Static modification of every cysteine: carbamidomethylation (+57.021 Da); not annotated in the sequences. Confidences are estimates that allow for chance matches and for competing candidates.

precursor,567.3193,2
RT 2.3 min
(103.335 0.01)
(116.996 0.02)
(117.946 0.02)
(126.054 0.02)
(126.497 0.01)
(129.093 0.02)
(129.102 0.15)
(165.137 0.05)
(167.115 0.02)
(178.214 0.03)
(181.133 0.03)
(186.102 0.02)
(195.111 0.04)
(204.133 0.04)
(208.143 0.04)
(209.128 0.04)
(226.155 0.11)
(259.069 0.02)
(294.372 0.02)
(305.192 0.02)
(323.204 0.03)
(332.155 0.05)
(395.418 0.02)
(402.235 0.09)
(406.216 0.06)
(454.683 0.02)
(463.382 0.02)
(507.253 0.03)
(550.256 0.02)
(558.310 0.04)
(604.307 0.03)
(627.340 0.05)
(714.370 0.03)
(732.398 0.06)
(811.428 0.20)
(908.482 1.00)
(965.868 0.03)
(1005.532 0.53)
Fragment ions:
ion	m/z
y9	908.48
y10	1005.53
y8	811.43
y1-H2O	129.10
b2	226.16
y4	402.24
b7	732.40
y8++	406.22
y6	627.34
b2-H2O	208.14
y2	204.13
b2-NH3	209.13
parent-H2O++	558.31
internal PP	195.11
internal PPPSPQ	604.31
internal PPSPQ	507.25
y7	714.37
b3	323.20
b3-H2O	305.19
internal PP-CO	167.12
Peptide: KPPPSPQPTGK
Est. probability: 99%
Other contenders: none in contention
Formula: C51H84N14O15
Precursor mass error: -0.0 ppm
Bonds covered: 7 of 10
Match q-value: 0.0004

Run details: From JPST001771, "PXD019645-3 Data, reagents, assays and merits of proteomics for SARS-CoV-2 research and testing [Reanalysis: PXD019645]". Experimental condition: material: cells. Digestion enzyme: trypsin. Acquired on Orbitrap Fusion Lumos.